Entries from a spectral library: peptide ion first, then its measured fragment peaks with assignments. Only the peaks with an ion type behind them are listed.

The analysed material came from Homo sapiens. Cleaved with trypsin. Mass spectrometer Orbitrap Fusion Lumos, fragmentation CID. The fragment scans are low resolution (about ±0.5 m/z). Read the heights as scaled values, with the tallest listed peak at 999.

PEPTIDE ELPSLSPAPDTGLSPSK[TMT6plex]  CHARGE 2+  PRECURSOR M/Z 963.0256
376.4 18 y1+
522.4 51 b5-H2O+
540.4 31 b5+
560.4 146 y3+
565.9 49 y9++
599.4 22 a6+
609.4 105 b6-H2O+
627.5 87 b6+
647.4 140 y4+
650.0 178 y11++
693.5 151 y12++
749.9 32 y13++
760.6 23 y5+
777.5 59 b8-H2O+
795.6 63 b8+
817.6 70 y6+
833.1 53 y15-H2O++
842.1 999 y15++
918.6 78 y7+
1007.6 14 b10+
1090.6 10 b11-H2O+
1130.8 409 y9+
1201.8 44 y10+
1278.8 50 b13+
1298.8 857 y11+
1347.8 20 b14-H2O+
1365.8 56 b14+
1385.8 348 y12+
1386.8 17 y12+ 13C
Reliability: firm, 99%

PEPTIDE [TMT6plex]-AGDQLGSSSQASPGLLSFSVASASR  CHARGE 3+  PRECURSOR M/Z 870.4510
333.2 131 y3+
420.3 432 y4+
473.3 108 b3+ or y5-H2O+
491.3 296 y5+
590.4 159 y6+
601.4 164 b4+
616.6 918 b11++
646.6 740 y13++
660.0 616 b12++
677.5 394 y7+
678.5 122 y7+ 13C
689.8 117 y14++
699.6 104 b13-H2O++
714.4 258 b5+
737.2 145 b14++
771.4 127 b6+
793.8 385 b15++
824.6 341 y8+
825.5 202 y8+ 13C
833.1 97 y17++
841.4 200 b7-NH3+
849.9 135 b16++
893.8 229 b17++
911.6 580 y9+
912.5 263 y9+ 13C
945.5 124 b8+
967.2 136 b18++
1024.6 272 y10+
1096.1 999 b21++
1139.4 407 b22++
1160.6 162 b10+
1161.6 139 b10+ 13C
1175.0 99 b23++
1231.7 371 b11+
1232.7 247 b11+ 13C
1291.7 546 y13+
1292.7 528 y13+ 13C
1318.7 500 b12+
1319.7 482 b12+ 13C
1378.8 128 y14+
Reliability: firm, 99%

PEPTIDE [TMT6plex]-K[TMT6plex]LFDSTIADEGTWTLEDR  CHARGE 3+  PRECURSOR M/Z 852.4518
350.8 40 b2++
424.5 79 b3++
482.1 999 b4++
525.6 133 b5++
554.1 114 y9++
567.1 211 b6-H2O++
576.1 671 b6++
632.7 579 b7++
668.2 478 b8++
725.4 465 b9++
790.2 435 b10++
809.6 38 b11-H2O++
818.8 171 b11++
819.5 149 y6+
869.3 116 b12++
920.5 80 y7+
921.6 57 y7+ 13C
962.6 99 b4+
963.6 69 b4+ 13C
977.5 247 y8+
1088.6 62 y9-H2O+
1106.6 283 y9+
1107.6 232 y9+ 13C
1134.1 187 b16++
1221.6 226 y10+
1222.6 203 y10+ 13C
1292.6 271 y11+
1405.7 58 y12+
1593.8 122 y14+
Reliability: firm, 99%